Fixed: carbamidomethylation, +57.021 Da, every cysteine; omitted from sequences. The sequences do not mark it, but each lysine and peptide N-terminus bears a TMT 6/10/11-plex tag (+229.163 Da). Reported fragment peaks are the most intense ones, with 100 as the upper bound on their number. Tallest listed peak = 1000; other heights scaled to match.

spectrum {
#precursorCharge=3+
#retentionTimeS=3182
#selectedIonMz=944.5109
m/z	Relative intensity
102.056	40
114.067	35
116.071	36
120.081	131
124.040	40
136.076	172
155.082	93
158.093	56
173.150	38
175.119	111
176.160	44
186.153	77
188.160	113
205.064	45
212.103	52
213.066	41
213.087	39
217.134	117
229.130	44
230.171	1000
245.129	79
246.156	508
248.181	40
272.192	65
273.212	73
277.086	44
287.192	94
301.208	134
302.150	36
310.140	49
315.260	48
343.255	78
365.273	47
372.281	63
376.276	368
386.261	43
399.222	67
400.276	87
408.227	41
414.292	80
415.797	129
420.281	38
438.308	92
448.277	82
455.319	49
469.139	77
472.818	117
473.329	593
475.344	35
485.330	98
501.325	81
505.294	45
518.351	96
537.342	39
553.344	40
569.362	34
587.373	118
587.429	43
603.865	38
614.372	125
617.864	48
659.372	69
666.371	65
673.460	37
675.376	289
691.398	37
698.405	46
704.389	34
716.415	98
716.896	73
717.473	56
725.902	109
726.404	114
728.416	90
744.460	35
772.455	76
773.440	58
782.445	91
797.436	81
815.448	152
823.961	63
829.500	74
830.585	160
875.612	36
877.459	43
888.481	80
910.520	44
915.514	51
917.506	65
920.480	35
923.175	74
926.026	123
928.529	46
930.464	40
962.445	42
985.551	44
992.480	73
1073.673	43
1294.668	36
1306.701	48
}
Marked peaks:
376.276: y1 +K
830.585: y3 +PK
415.797: y3^2
472.818: y4^2 +N
1073.673: y5 +E
537.342: y5^2
287.192: b1 +G
400.276: b2 +I
501.325: b3 +T
691.398: b4 +W[+3.9949]
877.459: b6 +GE
372.281: a2
473.329: a3
923.175: prec-CH4SO^3
569.362: NPK internal
698.405: ENPK internal
102.056: E immonium
136.076: Y immonium
230.171: tag ion
Candidates:
1. GITW[+3.9949]GEDTLM[+15.9949]EYLENPKK [0.85]
Calculated mass: 2830.5031 Da; Precursor mass error: +2.7 ppm; Protein: Cytochrome c, somatic (Cycs, P62897); Residues: 57-74; Precursor neutral mass: 2830.511 Da

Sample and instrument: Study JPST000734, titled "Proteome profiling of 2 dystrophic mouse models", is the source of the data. The sample analysed here came from Mus musculus. Protein cleavage by trypsin. The instrument was Q Exactive, and the fragmentation method was HCD.